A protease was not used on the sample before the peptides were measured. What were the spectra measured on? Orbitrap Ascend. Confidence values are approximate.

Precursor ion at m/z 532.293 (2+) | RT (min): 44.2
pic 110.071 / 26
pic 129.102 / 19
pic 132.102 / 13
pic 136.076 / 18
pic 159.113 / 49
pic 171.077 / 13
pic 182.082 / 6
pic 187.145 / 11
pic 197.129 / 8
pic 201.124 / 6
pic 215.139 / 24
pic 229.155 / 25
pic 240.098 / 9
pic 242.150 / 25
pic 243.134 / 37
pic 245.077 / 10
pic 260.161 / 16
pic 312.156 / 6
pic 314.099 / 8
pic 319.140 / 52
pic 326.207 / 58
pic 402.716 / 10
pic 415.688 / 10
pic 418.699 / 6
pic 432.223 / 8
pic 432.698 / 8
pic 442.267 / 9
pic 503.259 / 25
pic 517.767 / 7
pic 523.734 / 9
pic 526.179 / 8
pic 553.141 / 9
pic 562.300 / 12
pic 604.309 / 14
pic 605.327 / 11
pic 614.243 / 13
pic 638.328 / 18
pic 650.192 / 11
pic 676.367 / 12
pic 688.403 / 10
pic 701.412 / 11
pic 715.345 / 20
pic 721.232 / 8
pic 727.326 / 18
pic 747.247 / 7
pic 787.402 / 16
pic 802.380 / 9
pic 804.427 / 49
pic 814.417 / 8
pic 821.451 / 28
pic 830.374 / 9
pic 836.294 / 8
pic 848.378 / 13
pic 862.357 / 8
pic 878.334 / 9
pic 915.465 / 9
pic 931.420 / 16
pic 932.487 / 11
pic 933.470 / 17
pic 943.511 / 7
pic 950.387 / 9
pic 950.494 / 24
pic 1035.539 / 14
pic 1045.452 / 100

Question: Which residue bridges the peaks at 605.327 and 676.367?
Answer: Here the gap is 71.040, a match for alanine (A) with its residue mass of 71.037.

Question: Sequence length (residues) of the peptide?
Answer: Residues: 9.

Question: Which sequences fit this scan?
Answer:
* IEKAYAQQL (0.99)

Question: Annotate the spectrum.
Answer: {"132.102": "y1", "136.076": "imm Y", "215.139": "a2", "242.150": "y2-H2O", "243.134": "b2", "260.161": "y2", "402.716": "b7^2+", "442.267": "b4", "605.327": "b5", "676.367": "b6", "787.402": "b7-NH3", "804.427": "b7", "821.451": "y7", "915.465": "b8-NH3", "932.487": "b8", "933.470": "y8-NH3", "950.494": "y8"}

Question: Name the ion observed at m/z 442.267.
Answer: It is b4 at m/z 442.267: the first 4 residues (IEKA), charge 1+.

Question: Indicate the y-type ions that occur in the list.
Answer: y1, y2, y7 and y8.

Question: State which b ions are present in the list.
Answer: b2, b4, b5, b6, b7 and b8.